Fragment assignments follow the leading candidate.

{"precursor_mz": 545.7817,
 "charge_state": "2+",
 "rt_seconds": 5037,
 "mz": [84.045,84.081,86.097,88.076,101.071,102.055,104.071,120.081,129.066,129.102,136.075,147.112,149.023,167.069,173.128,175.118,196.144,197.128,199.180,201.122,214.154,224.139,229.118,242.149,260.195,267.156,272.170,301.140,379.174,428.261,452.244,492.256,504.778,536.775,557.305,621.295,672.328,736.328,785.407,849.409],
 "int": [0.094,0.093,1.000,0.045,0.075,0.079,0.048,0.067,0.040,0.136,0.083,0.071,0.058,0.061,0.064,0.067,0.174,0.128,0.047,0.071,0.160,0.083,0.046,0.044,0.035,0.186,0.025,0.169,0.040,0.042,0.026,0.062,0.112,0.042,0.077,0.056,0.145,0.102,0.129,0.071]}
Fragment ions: immonium L/I at 86.10; a2 at 214.15; y6-CH4SO at 672.33; y7-CH4SO at 785.41; y6 at 736.33; immonium E-H2O at 84.05; b2-H2O at 224.14; immonium E at 102.06; y5-CH4SO at 557.31; a1 at 101.07; y7 at 849.41; internal-LD-CO at 201.12; y1 at 175.12; y4 at 492.26; y5 at 621.30; internal-LD at 229.12; b2 at 242.15; p-H2O^2 at 536.78; y4-CH4SO at 428.26; y3 at 379.17; b4-H2O at 452.24
First choice: QLLDELM(+15.99)GR
Certainty: almost certain, 99%
Could also be: none in contention
Modified residues: oxidation on M7
Formula: C45H79N13O16S
Monoisotopic mass: 1089.5488 Da
Bonds covered: 6 of 8
Organism: Homo sapiens
Order not shown by the fragments: Q1-L2, M7-G8

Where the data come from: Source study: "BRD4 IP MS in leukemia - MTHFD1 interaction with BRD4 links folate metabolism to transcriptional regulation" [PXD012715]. Sample origin: Homo sapiens. Sample conditions: material: nuclear extract of leukemia cells; extract: BRD4 immunopurification, on-bead digest. Proteins were subjected to digestion with trypsin. Acquisition: HCD on Q Exactive.